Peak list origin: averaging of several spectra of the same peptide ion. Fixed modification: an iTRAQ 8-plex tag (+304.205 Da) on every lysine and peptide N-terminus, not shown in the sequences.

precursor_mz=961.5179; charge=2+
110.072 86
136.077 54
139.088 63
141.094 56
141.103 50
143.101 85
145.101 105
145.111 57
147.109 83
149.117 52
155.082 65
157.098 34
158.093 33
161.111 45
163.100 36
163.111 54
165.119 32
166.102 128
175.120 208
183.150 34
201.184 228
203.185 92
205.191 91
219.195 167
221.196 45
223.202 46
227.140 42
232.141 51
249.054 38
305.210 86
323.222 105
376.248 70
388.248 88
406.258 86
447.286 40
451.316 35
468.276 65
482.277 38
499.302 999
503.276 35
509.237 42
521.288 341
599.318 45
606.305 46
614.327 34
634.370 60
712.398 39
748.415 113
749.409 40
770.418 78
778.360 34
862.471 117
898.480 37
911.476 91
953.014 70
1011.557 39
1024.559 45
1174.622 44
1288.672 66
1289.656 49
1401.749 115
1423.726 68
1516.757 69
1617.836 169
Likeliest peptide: TDLNYLQGVDGPIGR, probability 99%
Monoisotopic mass: 1921.0212 Da
Share of listed intensity explained: 54%
Bond coverage: 11 of 14
Protein match: Guanosine-inosine kinase (gsk, P0AEW6)
Protein positions: 137-151
Species: Escherichia coli
Order taken from the database: G8-V9, G11-I13
Matched peaks: 136.077 -> immonium Y; 155.082 -> GP internal; 157.098 -> GV internal; 158.093 -> y1-NH3; 175.120 -> y1; 232.141 -> y2; 305.210 -> tag ion; 406.258 -> b1; 482.277 -> y5-NH3; 499.302 -> y5; 503.276 -> b2-H2O; 521.288 -> b2; 614.327 -> y6; 634.370 -> b3; 748.415 -> b4; 749.409 -> b4 M+1; 770.418 -> y8; 898.480 -> y9; 911.476 -> b5; 953.014 -> precursor-NH3²⁺; 1011.557 -> y10; 1024.559 -> b6; 1174.622 -> y11; 1288.672 -> y12; 1289.656 -> y12 M+1; 1401.749 -> y13; 1423.726 -> b10; 1516.757 -> y14

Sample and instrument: The sample is from Escherichia coli. Ion dissociation was performed by HCD.